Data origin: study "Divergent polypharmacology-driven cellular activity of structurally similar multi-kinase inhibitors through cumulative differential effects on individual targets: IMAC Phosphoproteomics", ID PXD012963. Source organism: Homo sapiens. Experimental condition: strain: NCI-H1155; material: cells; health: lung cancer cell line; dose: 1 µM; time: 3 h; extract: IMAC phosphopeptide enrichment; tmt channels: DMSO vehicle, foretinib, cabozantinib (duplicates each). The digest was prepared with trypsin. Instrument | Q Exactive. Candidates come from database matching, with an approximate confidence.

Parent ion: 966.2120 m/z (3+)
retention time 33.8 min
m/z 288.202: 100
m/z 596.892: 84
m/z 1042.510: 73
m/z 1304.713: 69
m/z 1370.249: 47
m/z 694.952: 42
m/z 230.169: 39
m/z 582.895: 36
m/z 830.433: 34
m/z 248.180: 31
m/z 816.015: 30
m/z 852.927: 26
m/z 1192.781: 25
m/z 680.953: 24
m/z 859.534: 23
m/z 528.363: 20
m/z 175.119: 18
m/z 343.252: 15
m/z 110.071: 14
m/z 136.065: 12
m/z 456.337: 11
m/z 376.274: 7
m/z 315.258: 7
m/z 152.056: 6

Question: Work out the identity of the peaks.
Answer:
ion	m/z
y1	175.119
y2	288.202
y7	830.433
y9	1042.510
y15²⁺	852.927
b1	343.252
b2	456.337
b5²⁺	528.363
b6	1192.781
b6²⁺	596.892
b8²⁺	694.952
b10²⁺	816.015
b11²⁺	859.534
a1	315.258
immonium H	110.071
whole tag	230.169

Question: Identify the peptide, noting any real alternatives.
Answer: [+229.1629]-IIIK[+229.1629]EHPVIESHPDNALEDLR
Chance of being right: 99%

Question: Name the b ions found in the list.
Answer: b1, b2, b5, b6, b8, b10 and b11.

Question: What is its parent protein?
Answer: NEDD8-activating enzyme E1 regulatory subunit (NAE1, Q13564), residues 164 to 184.

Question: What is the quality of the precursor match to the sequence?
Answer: The calculated m/z equals 966.2147; accordingly, the error equals -2.8 ppm.

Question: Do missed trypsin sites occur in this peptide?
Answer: After K4; 1 in total.